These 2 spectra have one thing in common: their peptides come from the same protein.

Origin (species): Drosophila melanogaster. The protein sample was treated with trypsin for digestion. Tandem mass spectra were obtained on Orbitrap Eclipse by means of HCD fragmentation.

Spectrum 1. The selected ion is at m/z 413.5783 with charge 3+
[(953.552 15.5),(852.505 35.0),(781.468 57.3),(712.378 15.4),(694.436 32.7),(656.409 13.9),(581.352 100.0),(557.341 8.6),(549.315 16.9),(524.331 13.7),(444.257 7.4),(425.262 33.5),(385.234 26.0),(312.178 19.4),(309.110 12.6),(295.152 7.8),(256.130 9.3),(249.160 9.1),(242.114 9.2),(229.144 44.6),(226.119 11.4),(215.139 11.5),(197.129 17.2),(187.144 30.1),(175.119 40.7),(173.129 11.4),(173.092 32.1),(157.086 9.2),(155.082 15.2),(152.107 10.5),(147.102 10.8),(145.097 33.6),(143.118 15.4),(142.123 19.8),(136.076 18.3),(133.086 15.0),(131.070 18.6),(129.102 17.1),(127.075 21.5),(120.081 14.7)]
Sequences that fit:
  LTATASLGVIHR, 99%
Annotation:
581.352	y5
781.468	y7
175.119	y1
852.505	y8
145.097	internal TA-CO
425.262	y3
694.436	y6
173.092	internal TA
187.144	a2
312.178	y2
197.129	b2-H2O
953.552	y9
155.082	internal TA-H2O
524.331	y4
215.139	b2
295.152	y2-NH3

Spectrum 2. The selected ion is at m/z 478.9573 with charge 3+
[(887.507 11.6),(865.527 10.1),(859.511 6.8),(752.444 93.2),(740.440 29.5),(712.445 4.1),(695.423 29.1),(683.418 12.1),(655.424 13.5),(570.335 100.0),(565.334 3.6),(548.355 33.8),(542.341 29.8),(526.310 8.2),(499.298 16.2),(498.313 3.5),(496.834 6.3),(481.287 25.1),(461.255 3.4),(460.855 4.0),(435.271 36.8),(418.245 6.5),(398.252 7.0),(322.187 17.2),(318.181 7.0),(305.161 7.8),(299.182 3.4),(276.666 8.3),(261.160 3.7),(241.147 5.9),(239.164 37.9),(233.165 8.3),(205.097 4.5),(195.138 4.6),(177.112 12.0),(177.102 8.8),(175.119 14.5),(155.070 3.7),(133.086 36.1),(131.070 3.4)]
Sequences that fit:
  RAAVTAIGFILFR, 99%
Annotation:
570.335	b6
752.444	y6
435.271	y3
548.355	y4
542.341	a6
740.440	b8
695.423	y5
481.287	b5-H2O
322.187	y2
499.298	b5
175.119	y1
655.424	a7
683.418	b7
887.507	b9
865.527	y7
177.102	internal GF-CO
233.165	internal FI-CO
276.666	b6-H2O 2+
305.161	y2-NH3
398.252	b4
318.181	internal IGF
859.511	a9
418.245	y3-NH3
241.147	b5-H2O 2+
205.097	internal GF
712.445	a8
261.160	internal FI
299.182	b3

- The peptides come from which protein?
  26S proteasome non-ATPase regulatory subunit 1 (Rpn2, Q9V3P6).

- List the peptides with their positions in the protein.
  LTATASLGVIHR (417-428), RAAVTAIGFILFR (631-643).

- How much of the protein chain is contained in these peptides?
  Of the 1020 residues in the protein, the peptides cover 25, or 2%.